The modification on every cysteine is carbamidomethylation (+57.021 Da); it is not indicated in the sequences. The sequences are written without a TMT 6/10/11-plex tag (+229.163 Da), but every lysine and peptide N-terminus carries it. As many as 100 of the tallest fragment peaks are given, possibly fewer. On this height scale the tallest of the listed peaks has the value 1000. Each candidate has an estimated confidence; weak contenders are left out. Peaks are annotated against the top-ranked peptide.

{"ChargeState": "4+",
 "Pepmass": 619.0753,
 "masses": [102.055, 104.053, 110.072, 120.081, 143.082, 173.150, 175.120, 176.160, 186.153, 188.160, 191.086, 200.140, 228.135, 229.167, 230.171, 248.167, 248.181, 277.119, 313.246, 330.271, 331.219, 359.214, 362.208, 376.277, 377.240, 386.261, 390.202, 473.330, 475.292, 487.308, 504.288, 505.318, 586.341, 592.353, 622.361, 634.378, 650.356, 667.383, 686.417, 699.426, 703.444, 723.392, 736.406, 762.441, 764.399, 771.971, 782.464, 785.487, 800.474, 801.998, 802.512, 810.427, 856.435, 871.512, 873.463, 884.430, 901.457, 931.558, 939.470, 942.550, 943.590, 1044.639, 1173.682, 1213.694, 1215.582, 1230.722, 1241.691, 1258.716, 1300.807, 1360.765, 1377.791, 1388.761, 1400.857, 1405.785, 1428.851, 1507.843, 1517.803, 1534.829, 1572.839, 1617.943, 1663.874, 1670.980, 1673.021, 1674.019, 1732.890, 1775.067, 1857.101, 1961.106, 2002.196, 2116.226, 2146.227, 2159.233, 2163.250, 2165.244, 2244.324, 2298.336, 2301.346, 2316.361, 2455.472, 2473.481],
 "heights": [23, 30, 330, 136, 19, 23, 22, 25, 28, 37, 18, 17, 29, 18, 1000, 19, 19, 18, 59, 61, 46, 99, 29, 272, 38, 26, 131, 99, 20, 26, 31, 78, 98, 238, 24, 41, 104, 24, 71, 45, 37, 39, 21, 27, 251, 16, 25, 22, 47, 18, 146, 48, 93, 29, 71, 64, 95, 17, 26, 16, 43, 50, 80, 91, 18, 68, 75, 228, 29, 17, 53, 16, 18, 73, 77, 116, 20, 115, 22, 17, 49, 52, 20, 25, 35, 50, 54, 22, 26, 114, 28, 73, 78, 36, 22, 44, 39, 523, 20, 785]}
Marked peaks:
y1 +K: 376.277
y2 +E: 505.318
y3 +S: 592.353
y4 +M: 723.392
y5 +S: 810.427
y6 +E: 939.470
y8 +FE: 1215.582
y9 +K: 1572.839
b1 +C: 390.202
b3 +LF: 650.356
b4 +N: 764.399
b5 +H: 901.457
b6 +K: 1258.716
b7 +F: 1405.785
b8 +E: 1534.829
b9 +E: 1663.874
y2-H2O: 487.308
b5-NH3: 884.430
b6-NH3: 1241.691
b7-NH3: 1388.761
b8-NH3: 1517.803
b10-H2O: 1732.890
a1: 362.208
a2: 475.292
a3: 622.361
a4: 736.406
a5: 873.463
a6: 1230.722
a7: 1377.791
internal KFE: 634.378
immonium E: 102.055
immonium M: 104.053
immonium H: 110.072
immonium F: 120.081
intact tag: 230.171
Matches:
- CLFNHKFEESMSEK	very high, 99%
Error: -1.2 ppm | Bond coverage: 12 of 13 | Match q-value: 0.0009 | Source protein: Golgi apparatus protein 1 (GLG1, Q92896) | Protein positions: 337-350

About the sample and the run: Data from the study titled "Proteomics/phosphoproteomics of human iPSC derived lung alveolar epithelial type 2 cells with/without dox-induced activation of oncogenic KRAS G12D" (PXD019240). The sample was prepared from Homo sapiens. Recorded for this sample: strain: iPSC line with NKX2-1 GFP and SFTPC tdTomato reporters; material: iPSC-derived alveolar epithelial type 2 cells; genotype: doxycycline-inducible KRAS G12D in AAVS1; extract: whole proteome; tmt mix: doxycycline vs vehicle. The proteins were cleaved with trypsin. Data acquired on Q Exactive HF-X. Charge deconvolution was applied to those fragments whose charge was readable.